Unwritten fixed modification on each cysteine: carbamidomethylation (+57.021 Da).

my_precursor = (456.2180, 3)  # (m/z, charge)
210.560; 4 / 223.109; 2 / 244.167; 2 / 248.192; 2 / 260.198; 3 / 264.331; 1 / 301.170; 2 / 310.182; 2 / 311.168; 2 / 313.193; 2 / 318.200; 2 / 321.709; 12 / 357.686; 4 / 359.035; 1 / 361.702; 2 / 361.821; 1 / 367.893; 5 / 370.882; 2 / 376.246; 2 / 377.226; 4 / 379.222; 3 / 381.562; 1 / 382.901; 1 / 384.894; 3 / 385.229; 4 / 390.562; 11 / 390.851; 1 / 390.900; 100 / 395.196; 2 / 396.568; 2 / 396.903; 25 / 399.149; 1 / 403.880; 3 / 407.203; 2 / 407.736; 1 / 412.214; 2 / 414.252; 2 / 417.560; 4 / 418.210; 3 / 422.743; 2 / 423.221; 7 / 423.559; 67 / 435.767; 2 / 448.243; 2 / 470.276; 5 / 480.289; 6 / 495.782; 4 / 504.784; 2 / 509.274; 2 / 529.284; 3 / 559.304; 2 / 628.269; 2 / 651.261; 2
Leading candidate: S[+79.9663]R[+6.0201]S[+79.9663]IDR[+6.0201]GLER[+6.0201]
Estimated confidence: good
PTMs: phosphorylation on S1, a heavy SILAC label on R2, phosphorylation on S3, a heavy SILAC label on R6 and a heavy SILAC label on R10
Error: +1.5 ppm
Explained intensity: 30%
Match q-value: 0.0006
Organism: Homo sapiens
Residues whose order the peaks leave open: S1-S3, G7-L8, E9-R10
Identified fragments:
- y2, 310.182
- y5-NH3²⁺, 313.193
- y5²⁺, 321.709
- y6²⁺, 379.222
- b6-H3PO4²⁺, 395.196
- b3-H3PO4, 399.149
- prec-H3PO4³⁺, 423.559
- y7²⁺, 435.767
- y8-H3PO4²⁺, 470.276
- y4, 480.289

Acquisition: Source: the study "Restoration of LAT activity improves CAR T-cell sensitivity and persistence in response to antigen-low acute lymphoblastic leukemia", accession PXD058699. Sample from Homo sapiens. Experimental condition: strain: Jurkat (CD22BBz CAR clone) co-incubated with NALM6; material: cells; time: 15 min co-incubation; extract: phosphopeptides (TiO2 and Fe-NTA enrichment); fraction: high pH fraction 6. The peptides result from digestion with trypsin. Measured on Q Exactive HF-X (HCD).